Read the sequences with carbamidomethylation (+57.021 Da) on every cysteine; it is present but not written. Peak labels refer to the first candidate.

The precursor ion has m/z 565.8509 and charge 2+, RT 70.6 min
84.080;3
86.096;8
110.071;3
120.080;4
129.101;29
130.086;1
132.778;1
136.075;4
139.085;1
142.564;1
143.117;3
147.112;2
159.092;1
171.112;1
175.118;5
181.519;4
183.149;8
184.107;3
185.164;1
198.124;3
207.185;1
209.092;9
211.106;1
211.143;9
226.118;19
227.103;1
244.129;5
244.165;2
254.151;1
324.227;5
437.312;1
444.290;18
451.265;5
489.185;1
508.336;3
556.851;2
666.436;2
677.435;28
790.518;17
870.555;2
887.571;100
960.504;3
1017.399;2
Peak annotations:
y7+	887.571
y5+	677.435
b2-H2O+	226.118
y7++	444.290
y6+	790.518
internal PL	211.143
internal PL-CO	183.149
imm L/I	86.096
internal PLL	324.227
y3+	451.265
b2+	244.129
y1+	175.118
imm Y	136.075
imm K-NH3	84.080
y8++	508.336
precursor-H2O++	556.851
internal PLLL	437.312
b2-NH3+	227.103
Best match: DKPLLLYLR
Match probability: 99%
Not ruled out: nothing close
PTMs: none
Theoretical neutral mass: 1129.6859 Da
Mass error: +1.2 ppm
Measured neutral mass: 1129.687 Da
Residues the ladder does not order: Y7-L8

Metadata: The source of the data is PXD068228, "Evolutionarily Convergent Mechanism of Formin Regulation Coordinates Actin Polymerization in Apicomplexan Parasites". The analysed material came from Toxoplasma gondii ME49. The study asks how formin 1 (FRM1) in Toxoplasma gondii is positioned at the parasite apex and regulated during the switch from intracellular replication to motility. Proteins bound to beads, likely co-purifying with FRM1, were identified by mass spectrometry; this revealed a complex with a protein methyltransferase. The sample: strain: ME49; extract: in-gel tryptic digest. The protease here was trypsin. MS used: Orbitrap Eclipse.